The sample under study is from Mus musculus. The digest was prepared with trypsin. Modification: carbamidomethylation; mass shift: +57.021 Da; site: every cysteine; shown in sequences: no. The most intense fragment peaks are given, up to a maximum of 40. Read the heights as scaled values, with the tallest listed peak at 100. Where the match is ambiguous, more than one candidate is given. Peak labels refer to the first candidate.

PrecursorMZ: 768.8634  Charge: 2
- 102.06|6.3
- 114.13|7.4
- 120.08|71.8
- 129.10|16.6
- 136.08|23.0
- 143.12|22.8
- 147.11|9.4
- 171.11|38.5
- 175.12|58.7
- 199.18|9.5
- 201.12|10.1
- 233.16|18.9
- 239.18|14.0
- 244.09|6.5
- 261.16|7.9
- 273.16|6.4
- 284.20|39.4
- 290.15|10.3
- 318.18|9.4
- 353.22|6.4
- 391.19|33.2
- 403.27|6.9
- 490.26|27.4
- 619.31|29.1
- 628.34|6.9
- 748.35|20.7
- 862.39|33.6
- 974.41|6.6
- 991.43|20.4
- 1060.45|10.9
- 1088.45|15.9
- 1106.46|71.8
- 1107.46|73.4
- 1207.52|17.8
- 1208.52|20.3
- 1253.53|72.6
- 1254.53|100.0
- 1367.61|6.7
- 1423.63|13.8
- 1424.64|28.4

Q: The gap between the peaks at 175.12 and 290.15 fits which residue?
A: Observed 115.03, residue mass 115.03, matched to aspartate (D).

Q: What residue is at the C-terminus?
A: R, arginine.

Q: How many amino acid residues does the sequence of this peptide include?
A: It has 13 residues.

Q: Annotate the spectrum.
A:
ion	m/z
y1	175.12
y2	290.15
y3	391.19
y4	490.26
y5	619.31
y6	748.35
y7	862.39
y8	991.43
y9	1106.46
y10	1253.53
y12	1423.63
b2	171.11
b3	284.20
y8-NH3	974.41
y9-H2O	1088.45
a2	143.12
internal VT	201.12
internal IF-CO	233.16
internal EN	244.09
internal IF	261.16
internal GIF	318.18
imm(E)	102.06
imm(F)	120.08
y9 M+1	1107.46
y10 M+1	1254.53

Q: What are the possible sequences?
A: IGIFS(fo)ENEEVTDR (very likely, 90%)

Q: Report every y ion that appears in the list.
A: y1, y2, y3, y4, y5, y6, y7, y8, y9, y10 and y12.

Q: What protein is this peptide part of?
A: Sarcoplasmic/endoplasmic reticulum calcium ATPase 1 (Atp2a1, Q8R429), residues 639 to 651.

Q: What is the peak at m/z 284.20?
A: The annotation at m/z 284.20 is b3, which stands for the first 3 residues (IGI), charge 1+.

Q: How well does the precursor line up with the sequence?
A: Against the calculated m/z of 768.8625, the error is +1.2 ppm.